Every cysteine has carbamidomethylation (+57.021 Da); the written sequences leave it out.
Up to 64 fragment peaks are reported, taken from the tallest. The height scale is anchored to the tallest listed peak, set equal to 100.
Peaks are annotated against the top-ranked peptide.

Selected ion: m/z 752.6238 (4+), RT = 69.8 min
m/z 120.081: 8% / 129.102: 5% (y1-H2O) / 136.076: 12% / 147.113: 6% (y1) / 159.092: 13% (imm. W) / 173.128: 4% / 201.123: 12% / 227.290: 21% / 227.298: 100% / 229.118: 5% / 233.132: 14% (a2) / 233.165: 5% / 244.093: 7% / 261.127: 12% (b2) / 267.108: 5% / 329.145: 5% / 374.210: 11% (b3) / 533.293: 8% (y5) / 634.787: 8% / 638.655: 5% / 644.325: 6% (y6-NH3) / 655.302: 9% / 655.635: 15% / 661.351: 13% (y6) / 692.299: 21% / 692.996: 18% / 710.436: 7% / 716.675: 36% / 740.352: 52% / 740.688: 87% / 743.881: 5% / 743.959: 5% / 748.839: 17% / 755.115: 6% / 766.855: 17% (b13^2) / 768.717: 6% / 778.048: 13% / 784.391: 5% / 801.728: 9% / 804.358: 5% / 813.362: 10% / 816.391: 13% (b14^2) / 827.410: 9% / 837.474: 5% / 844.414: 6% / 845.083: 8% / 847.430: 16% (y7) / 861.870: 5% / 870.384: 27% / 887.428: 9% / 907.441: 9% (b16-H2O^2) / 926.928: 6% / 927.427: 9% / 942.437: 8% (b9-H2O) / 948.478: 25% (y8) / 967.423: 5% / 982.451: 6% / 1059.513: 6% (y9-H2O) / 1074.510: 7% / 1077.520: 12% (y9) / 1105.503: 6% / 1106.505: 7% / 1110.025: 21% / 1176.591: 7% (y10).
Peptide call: M[+15.9949]LLADQGQSWKEEVVTVETWQEGSLK (90%)
PTMs: oxidation on M1 | Formula: C132H207N33O45S | Theoretical neutral mass: 3006.4645 Da | Mass error: +0.5 ppm | Backbone bonds with an ion: 11 of 25 | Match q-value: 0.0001 | Protein match: Glutathione S-transferase P (GSTP1, P09211) | Position in protein: 20-45 | Measured neutral mass: 3006.466 Da

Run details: The sample originates from Homo sapiens. Proteins were proteolysed with trypsin. The measurements used Orbitrap Exploris 480 as the mass spectrometer and HCD for fragmentation.